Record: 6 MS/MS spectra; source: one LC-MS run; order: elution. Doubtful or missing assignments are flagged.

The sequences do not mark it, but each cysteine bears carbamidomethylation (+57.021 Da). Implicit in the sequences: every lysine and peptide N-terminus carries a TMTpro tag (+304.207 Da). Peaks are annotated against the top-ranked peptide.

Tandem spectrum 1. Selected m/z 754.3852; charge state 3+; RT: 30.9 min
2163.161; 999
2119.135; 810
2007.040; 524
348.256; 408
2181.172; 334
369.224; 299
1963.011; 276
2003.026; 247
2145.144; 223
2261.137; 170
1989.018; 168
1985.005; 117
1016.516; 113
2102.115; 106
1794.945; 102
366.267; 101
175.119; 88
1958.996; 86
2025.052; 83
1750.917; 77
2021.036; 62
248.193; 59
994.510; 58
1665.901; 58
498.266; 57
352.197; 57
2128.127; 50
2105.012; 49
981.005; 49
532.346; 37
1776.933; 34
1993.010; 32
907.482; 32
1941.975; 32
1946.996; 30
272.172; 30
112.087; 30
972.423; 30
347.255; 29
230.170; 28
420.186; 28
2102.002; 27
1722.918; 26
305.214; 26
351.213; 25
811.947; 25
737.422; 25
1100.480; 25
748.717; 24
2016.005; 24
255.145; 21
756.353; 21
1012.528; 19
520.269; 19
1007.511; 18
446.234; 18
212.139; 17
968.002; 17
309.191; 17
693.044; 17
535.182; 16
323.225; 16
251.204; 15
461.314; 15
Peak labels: 112.087 Imm-R-NH3; 175.119 y1; 255.145 y2-NH3; 272.172 y2; 305.214 whole tag; 351.213 y3-H2O; 352.197 y3-NH3; 369.224 y3; 461.314 b1; 498.266 y4; 532.346 b4-H3PO4²⁺; 756.353 y6; 972.423 y8; 1100.480 y9; 1665.901 b9-H3PO4; 1794.945 b10-H3PO4; 2261.137 precursor
Call: RKTS(ph)QSEEEEPPR [75%]; else RKT(ph)SQSEEEEPPR [25%]
Positional isomers that this scan does not fully resolve.

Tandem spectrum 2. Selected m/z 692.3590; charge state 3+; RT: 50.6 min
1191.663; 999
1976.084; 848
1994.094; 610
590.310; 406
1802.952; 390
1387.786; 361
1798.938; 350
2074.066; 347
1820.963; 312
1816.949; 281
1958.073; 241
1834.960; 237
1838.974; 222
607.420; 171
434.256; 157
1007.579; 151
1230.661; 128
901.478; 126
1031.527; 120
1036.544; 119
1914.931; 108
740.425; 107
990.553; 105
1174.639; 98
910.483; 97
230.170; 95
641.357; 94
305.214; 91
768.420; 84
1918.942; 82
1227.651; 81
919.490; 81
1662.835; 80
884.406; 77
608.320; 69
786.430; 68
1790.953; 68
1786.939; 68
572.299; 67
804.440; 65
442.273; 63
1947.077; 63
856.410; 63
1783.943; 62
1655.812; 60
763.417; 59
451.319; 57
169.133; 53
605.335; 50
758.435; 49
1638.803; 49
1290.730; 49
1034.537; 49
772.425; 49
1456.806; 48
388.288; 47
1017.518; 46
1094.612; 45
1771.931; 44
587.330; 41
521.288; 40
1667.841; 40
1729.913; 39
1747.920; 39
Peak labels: 305.214 whole tag; 434.256 b1; 451.319 y1; 521.288 b2; 587.330 y8-H2O²⁺; 590.310 b3-H3PO4; 607.420 y2; 772.425 y12-H3PO4²⁺; 786.430 b5-H3PO4; 856.410 a5; 884.406 b5; 990.553 y6-NH3; 1007.579 y6; 1094.612 y7; 1174.639 y8-NH3; 1191.663 y8; 1290.730 y9; 1387.786 y10; 1456.806 y11-H3PO4
Call: ESS(ph)PVPSPTSDRK [98%]
PTMs: phosphorylation on S3; Share of listed intensity explained: 32%

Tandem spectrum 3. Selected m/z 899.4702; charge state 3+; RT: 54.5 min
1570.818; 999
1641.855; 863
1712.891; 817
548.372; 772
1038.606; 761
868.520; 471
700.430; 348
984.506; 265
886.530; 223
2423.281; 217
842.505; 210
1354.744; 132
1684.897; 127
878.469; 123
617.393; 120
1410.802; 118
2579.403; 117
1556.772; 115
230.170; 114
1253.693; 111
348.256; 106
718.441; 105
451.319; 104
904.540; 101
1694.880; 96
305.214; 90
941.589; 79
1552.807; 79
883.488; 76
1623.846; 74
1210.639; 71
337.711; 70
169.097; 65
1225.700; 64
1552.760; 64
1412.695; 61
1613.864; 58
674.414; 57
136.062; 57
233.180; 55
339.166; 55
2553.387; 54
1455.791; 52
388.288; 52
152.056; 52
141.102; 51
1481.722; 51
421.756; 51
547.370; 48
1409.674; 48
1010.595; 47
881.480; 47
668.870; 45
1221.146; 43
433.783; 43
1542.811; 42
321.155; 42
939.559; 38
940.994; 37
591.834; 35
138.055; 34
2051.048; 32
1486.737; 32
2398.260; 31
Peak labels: 141.102 AP-CO internal; 169.097 AP internal; 305.214 whole tag; 433.783 b2²⁺; 451.319 y1; 548.372 y2; 591.834 b6²⁺; 617.393 y3-H3PO4; 668.870 b8-H2O²⁺; 718.441 y4-H3PO4; 886.530 y6-H3PO4; 940.994 b14²⁺; 984.506 y6; 1038.606 b4; 1225.700 a7; 1253.693 b7; 1354.744 b8; 1455.791 b9; 1552.807 b10-H2O; 1570.818 b10; 1613.864 a11; 1623.846 b11-H2O; 1641.855 b11; 1684.897 a12; 1694.880 b12-H2O; 1712.891 b12; 2051.048 b16-H3PO4
Call: KEGDGSATTDAAPATS(ph)PK [98%]
PTMs: phosphorylation on S16; Share of listed intensity explained: 65%

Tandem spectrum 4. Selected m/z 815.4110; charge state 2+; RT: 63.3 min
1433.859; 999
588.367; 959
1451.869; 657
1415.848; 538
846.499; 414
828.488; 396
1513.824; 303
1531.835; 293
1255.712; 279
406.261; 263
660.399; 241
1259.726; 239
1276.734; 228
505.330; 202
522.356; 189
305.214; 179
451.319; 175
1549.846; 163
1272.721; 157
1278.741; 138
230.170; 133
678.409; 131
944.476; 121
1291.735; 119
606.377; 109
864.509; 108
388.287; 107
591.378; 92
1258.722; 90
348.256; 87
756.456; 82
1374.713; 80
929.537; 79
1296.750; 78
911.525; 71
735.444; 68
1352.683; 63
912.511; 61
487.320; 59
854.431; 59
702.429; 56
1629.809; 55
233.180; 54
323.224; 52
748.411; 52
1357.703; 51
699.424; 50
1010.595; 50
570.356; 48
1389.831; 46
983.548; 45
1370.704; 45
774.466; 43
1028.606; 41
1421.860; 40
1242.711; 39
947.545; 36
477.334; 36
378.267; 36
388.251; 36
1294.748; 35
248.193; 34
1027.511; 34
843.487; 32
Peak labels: 305.214 whole tag; 378.267 a1; 406.261 b1; 451.319 y1; 477.334 a2; 487.320 b2-H2O; 505.330 b2; 522.356 y2; 588.367 b3-H3PO4; 591.378 y3-H3PO4; 678.409 y4-H3PO4; 756.456 b5-H3PO4; 843.487 b6-H3PO4; 846.499 y6-H3PO4; 854.431 b5; 944.476 y6; 1027.511 y7-H3PO4; 1629.809 precursor
Call: TVT(ph)PASS(ph)AK [98%]
PTMs: phosphorylation on T3 and phosphorylation on S7; Share of listed intensity explained: 32%

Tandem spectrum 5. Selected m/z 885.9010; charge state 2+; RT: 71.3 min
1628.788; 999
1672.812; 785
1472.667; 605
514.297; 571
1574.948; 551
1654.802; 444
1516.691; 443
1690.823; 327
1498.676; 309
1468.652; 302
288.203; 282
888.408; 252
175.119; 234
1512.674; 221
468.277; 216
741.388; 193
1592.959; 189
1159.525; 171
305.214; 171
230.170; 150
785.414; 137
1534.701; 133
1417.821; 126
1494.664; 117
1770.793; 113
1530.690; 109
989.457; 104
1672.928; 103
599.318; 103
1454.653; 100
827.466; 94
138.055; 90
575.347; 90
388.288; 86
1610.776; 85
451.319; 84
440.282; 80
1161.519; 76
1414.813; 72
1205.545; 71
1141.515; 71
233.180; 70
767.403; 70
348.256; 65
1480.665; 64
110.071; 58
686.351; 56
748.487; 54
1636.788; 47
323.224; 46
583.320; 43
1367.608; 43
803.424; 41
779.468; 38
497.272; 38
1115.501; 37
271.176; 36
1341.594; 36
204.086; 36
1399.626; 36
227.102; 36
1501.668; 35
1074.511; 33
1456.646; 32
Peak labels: 175.119 y1; 271.176 y2-NH3; 288.203 y2; 305.214 whole tag; 440.282 a1; 468.277 b1; 497.272 y4-NH3; 514.297 y4; 583.320 y5-H3PO4; 599.318 b2; 686.351 b3; 785.414 y7-H3PO4; 888.408 b5; 989.457 b6; 1074.511 y10-H3PO4; 1159.525 b8-H3PO4; 1205.545 y11-H3PO4; 1770.793 precursor
Call: YMSSDTTS(ph)PELR [98%]
PTMs: phosphorylation on S8; Share of listed intensity explained: 26%

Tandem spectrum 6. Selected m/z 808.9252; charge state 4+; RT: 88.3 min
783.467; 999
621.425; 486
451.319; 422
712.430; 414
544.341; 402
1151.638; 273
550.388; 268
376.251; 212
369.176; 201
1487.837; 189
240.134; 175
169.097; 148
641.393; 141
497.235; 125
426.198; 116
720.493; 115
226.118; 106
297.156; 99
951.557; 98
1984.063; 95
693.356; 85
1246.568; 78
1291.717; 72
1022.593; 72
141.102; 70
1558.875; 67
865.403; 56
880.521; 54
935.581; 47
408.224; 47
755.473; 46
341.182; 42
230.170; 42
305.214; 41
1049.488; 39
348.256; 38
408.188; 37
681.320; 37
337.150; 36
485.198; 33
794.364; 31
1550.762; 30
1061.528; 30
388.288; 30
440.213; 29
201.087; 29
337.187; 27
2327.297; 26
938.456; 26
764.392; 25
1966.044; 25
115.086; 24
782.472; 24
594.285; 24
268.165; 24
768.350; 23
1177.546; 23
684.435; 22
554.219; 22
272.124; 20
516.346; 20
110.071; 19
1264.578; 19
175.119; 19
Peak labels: 141.102 PA-CO internal; 169.097 PA internal; 201.087 AE internal; 226.118 PQ internal; 240.134 APA internal; 268.165 APV internal; 272.124 AAE internal; 297.156 PQA internal; 305.214 whole tag; 337.187 PAPA internal; 348.256 a1; 369.176 PAAE internal; 376.251 b1; 408.224 PAPAA internal; 426.198 AEPQ internal; 451.319 y1; 497.235 PQAEA internal; 516.346 a3; 544.341 b3; 550.388 y2; 594.285 PAAEPQ internal; 621.425 y3; 641.393 b4; 684.435 a5; 712.430 b5; 720.493 y4; 755.473 a6; 783.467 b6; 880.521 b7; 935.581 y6; 951.557 b8; 1022.593 b9; 1151.638 b10; 1291.717 y10-H3PO4; 1487.837 y12-H3PO4; 1558.875 y13-H3PO4
Call: APAPAAPAAEPQAEAPVASS(ph)EQSVAVK [90%]
PTMs: phosphorylation on S20; Share of listed intensity explained: 85%

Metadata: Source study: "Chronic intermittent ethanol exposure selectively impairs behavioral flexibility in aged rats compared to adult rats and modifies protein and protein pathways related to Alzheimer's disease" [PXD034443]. The material is from Rattus norvegicus. Sample details: material: hippocampus; time: aged (70 weeks old at start); extract: phosphopeptide enrichment; tmt mix: ethanol gavage and water gavage rats; fraction: 5. Cleavage enzyme: trypsin. Spectra from Q Exactive HF.